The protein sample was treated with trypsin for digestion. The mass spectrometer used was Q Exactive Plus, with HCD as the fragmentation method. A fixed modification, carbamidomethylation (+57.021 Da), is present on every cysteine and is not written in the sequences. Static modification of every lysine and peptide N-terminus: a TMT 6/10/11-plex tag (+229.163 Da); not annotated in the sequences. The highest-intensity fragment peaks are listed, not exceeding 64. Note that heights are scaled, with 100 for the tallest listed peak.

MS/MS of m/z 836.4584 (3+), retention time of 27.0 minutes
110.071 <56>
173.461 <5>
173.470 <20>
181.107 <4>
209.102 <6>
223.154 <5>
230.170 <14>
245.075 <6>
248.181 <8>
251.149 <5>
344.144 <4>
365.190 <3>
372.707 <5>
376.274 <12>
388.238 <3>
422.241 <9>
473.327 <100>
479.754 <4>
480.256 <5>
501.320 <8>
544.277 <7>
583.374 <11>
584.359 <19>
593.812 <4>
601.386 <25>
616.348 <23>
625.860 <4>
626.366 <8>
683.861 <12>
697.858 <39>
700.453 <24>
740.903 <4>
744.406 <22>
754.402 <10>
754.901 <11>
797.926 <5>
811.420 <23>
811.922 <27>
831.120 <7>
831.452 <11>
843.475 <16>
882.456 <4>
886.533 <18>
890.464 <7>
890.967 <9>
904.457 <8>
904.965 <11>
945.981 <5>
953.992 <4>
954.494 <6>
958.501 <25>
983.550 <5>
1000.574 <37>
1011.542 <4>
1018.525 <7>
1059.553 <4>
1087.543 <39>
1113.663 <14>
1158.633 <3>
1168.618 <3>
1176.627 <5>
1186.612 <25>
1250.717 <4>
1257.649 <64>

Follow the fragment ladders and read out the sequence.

At charge 3+, a precursor m/z of 836.4584 gives a neutral mass of 2506.353 Da.

Stepping through the y ions from the C-terminus, beginning from water plus a proton (19.018):
y1 376.274: +357.256 = K(+229.16)
y2 473.327: +97.053 = P
y3 601.386: +128.059 = Q
y4 700.453: +99.067 = V
y5 886.533: +186.080 = W
y6 1000.574: +114.041 = N
y7 1113.663: +113.089 = L/I
y8 1250.717: +137.054 = H
Last y -> MH+ (whole peptide): 1256.64 = a gap, not read here

b ladder (N-terminus first), start = proton (1.007):
b2 388.238: +387.231 = a gap consistent with A + S, or G + T, after taking off the terminal +229.16
b3 501.320: +113.082 = L/I
b4 616.348: +115.028 = D
b5 744.406: +128.058 = Q
b6 843.475: +99.069 = V
b7 958.501: +115.026 = D
b8 1087.543: +129.042 = E
b9 1186.612: +99.069 = V
b10 1257.649: +71.037 = A

That gives [gap 387.231]LDQVDEVAHLNWVQPK; these steps do not settle the rest. L = Leu or Ile.

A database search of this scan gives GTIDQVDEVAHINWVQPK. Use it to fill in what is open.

The gap of 387.231 is [+229.1629]-GT, calculated 387.232.
Total: 2506.359 Da calculated, 2506.353 Da from the precursor.

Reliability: confident, 99%
Interpreted peaks:
376.274 y1
473.327 y2
601.386 y3
700.453 y4
886.533 y5
1000.574 y6
1113.663 y7
1250.717 y8
625.860 y8++
388.238 b2
501.320 b3
616.348 b4
744.406 b5
843.475 b6
958.501 b7
1087.543 b8
1186.612 b9
1257.649 b10
697.858 b11++
754.402 b12++
811.420 b13++
904.457 b14++
953.992 b15++
583.374 y3-H2O
584.359 y3-NH3
983.550 y6-NH3
1059.553 a8
181.107 AH-CO internal
209.102 AH internal
223.154 HI-CO internal
245.075 DE internal
251.149 HI internal
344.144 VDE internal
365.190 HIN internal
110.071 imm. H
230.170 cleaved tag
754.901 b12++ isotope
811.922 b13++ isotope
904.965 b14++ isotope
954.494 b15++ isotope